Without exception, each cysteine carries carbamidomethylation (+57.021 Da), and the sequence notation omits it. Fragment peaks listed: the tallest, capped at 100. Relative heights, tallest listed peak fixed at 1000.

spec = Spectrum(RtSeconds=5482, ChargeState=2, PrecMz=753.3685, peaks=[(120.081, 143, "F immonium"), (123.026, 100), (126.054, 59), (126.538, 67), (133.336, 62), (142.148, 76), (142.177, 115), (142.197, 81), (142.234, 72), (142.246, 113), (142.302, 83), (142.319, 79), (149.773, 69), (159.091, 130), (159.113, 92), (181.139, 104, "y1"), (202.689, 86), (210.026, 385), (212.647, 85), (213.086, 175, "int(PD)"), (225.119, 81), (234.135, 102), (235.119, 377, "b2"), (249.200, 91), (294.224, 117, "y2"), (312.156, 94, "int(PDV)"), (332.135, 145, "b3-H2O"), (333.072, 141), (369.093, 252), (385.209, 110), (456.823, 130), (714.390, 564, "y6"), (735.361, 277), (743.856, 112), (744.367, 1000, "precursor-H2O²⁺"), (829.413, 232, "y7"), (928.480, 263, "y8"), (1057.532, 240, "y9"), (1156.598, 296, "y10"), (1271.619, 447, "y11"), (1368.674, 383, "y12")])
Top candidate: HPDVEVDGFSELR[+6.0201] [very strong]
Modifications: a heavy SILAC label on R13 | Molecular formula: C59[13C]6H98N18O23 | Precursor mass error: -1.9 ppm | Share of listed intensity explained: 60% | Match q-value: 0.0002 | Observed mass: 1504.722 Da | Order taken from the database: G8-E11

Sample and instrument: The sample comes from Homo sapiens. Recorded for this sample: strain: HEK293T; material: cells; extract: FLAG pull-down of PP7-tagged RNA. Protein digestion was performed with trypsin. How were the spectra acquired? On Orbitrap Fusion, using HCD.